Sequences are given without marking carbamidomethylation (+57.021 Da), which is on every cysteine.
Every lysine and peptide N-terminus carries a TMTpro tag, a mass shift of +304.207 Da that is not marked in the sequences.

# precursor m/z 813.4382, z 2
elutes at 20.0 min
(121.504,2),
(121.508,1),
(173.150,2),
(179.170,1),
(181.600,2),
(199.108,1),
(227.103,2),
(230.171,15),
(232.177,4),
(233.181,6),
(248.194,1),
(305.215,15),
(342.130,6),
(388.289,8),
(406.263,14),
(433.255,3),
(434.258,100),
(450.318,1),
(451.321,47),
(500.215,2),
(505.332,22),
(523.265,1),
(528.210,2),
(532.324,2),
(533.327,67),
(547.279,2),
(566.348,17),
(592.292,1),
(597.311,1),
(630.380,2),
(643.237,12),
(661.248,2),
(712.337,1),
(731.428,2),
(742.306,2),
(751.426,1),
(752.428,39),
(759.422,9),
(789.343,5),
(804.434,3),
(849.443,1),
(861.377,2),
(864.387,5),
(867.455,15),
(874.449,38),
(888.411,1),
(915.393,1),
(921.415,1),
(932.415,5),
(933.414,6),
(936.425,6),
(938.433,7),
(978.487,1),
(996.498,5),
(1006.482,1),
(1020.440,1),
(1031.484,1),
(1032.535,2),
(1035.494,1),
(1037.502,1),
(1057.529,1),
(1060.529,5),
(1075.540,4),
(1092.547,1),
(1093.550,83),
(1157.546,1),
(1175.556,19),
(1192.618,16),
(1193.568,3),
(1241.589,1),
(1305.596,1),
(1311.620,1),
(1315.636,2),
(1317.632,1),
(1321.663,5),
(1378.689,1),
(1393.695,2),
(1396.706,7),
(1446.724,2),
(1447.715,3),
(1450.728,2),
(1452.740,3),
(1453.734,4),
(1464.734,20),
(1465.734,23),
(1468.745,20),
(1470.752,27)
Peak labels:
451.32	y1 +K
566.35	y2 +D
752.43	y3 +W
867.46	y4 +D
996.50	y5 +E
1093.55	y6 +P
547.28	y6^2
1192.62	y7 +V
434.26	b1 +E
533.33	b2 +V
630.38	b3 +P
759.42	b4 +E
874.45	b5 +D
1060.53	b6 +W
1175.56	b7 +D
849.44	y4-H2O
978.49	y5-H2O
1075.54	y6-H2O
1157.55	b7-H2O
406.26	a1
505.33	a2
731.43	a4
1032.54	a6
804.43	p-H2O^2
199.11	int. PE-CO
227.10	int. PE
342.13	int. PED
528.21	int. PEDW
643.24	int. PEDWD
305.22	tag ion
Peptide: EVPEDWDK
P(correct): 99%
Modified residues: only the fixed ones | Mass error: +1.5 ppm | Explained intensity: 70% | Bonds covered: 7 of 7 | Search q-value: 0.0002 | Protein: Protein disulfide-isomerase (P4hb, P09103) | Observed mass: 1624.862 Da

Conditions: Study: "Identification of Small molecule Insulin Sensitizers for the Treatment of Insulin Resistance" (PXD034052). Material from Mus musculus was analysed. Conditions of this sample: multiplex: pooled TMTpro-16plex channels of mixed experimental conditions. The proteins underwent trypsin digestion. Data were collected with HCD fragmentation on Orbitrap Eclipse.